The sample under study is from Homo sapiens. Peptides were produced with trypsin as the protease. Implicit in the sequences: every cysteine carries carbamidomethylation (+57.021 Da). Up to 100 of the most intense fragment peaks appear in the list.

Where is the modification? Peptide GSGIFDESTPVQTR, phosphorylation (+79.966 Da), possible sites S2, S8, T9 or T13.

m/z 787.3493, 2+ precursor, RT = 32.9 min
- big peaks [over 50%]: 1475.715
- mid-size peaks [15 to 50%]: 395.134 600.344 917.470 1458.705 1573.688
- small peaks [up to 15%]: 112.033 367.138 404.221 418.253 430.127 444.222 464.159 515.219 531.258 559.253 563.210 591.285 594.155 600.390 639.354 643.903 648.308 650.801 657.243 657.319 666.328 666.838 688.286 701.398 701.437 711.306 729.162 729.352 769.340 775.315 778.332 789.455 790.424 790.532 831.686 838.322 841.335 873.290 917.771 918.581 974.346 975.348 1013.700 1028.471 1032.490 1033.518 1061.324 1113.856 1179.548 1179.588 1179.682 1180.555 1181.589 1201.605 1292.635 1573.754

With the modification at S2, the peptide reads GS[Phospho]GIFDESTPVQTR. ion(s): b4 at 395.134, y8 at 917.470 and y9 at 1032.490 | fits: S2 | does not fit: S8. A modification at S2 accounts for b4 at 395.134, y6 at 701.398 and y8 at 917.470, whereas one at T9 does not. The observation of b4 at 395.134, y5 at 600.344 and y8 at 917.470 is consistent with S2 and inconsistent with T13.

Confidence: 0.99
Annotation: 404.221 (y3), 600.344 (y5), 701.398 (y6), 917.470 (y8), 1032.490 (y9), 1179.548 (y10), 1292.635 (y11), 395.134 (b4), 873.290 (b8), 974.346 (b9), 666.328 (y12-H2O++), 666.838 (y12-NH3++), 444.222 (b5-H3PO4), 559.253 (b6-H3PO4), 688.286 (b7-H3PO4), 775.315 (b8-H3PO4), 367.138 (a4), 778.332 (parent-H2O++), 1573.688 (parent), 975.348 (b9 M+1)